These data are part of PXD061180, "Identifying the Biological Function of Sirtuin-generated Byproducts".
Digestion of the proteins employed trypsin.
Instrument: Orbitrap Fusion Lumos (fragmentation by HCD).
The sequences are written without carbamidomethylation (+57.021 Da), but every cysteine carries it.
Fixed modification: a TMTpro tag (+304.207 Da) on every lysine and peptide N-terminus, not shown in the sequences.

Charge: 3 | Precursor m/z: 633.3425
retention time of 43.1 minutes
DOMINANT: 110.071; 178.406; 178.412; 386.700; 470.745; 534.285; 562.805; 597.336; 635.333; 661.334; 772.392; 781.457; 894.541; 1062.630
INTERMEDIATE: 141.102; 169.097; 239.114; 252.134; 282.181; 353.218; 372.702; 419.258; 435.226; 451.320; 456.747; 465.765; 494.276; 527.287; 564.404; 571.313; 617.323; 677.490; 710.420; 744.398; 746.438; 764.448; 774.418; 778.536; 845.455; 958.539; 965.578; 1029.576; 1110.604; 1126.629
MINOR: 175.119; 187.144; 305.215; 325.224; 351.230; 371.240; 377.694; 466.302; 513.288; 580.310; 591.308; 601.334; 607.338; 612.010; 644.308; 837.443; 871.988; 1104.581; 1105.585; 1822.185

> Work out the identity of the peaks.
y1 +R	175.119
y5	661.334
y6 +I	774.418
y7 +A	845.455
y8 +L	958.539
y9 +A	1029.576
y10 +P	1126.629
b1 +N	419.258
b2 +D	534.285
b3 +T	635.333
b4 +H	772.392
b4²⁺	386.700
b5²⁺ +P	435.226
b6²⁺ +A	470.745
b7²⁺ +L	527.287
b8²⁺ +A	562.805
y3-CH4SO	371.240
y5-CH4SO	597.336
y5-NH3	644.308
y6-CH4SO	710.420
y7-CH4SO	781.457
y8-CH4SO	894.541
y9-CH4SO	965.578
y10-CH4SO	1062.630
b3-H2O	617.323
b4-H2O²⁺	377.694
a3	607.338
a4	744.398
prec-CH4SO³⁺	612.010
internal PA-CO	141.102
internal PA	169.097
internal TH	239.114
internal PAL	282.181
internal PALA	353.218
internal PALAI	466.302
H immonium	110.071
cleaved tag	305.215

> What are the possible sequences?
NDTHPALAIPELM(ox)R [0.98]

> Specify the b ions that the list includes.
b1, b2, b3, b4, b5, b6, b7 and b8.

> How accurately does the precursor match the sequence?
The m/z should be 633.3424 in theory, so the error is +0.2 ppm.